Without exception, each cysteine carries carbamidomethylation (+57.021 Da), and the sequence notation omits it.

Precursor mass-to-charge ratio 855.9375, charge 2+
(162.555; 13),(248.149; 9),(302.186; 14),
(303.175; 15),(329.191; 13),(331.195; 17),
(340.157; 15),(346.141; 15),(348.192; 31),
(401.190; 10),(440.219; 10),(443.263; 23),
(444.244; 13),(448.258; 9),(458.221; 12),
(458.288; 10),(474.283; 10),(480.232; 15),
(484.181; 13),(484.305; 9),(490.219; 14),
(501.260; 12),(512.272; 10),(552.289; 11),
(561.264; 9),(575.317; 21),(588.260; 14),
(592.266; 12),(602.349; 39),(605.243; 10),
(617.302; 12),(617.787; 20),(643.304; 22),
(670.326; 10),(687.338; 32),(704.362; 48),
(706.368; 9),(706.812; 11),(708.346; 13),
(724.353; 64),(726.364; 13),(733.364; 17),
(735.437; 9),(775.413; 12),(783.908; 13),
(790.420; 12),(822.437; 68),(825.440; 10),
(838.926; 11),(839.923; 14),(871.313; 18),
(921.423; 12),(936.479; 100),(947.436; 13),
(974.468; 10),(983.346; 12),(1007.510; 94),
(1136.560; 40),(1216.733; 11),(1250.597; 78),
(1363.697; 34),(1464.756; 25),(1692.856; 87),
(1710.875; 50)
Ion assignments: b3 at 348.192; b4-H2O at 443.263; int TLNE at 458.221; y4 at 474.283; b5 at 575.317; y5 at 602.349; y11-NH3^2 at 617.302; b6-NH3 at 687.338; b6 at 704.362; y13-NH3^2 at 724.353; b7 at 775.413; y7 at 822.437; y8 at 936.479; y9 at 1007.510; y10 at 1136.560; y11 at 1250.597; y12 at 1363.697; y13 at 1464.756; precursor at 1710.875
Possible sequences:
1) FVTLNEANGYQEVVK (prob. 0.99)
Modified residues: none | Theoretical neutral mass: 1709.8625 Da | Share of listed intensity explained: 55% | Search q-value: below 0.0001 | Order not fixed by the main ion series: F1-V2, G9-Y10, E12-K15

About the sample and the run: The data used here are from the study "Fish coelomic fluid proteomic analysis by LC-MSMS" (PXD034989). Digest: trypsin. Measurements were performed with timsTOF Pro as the instrument.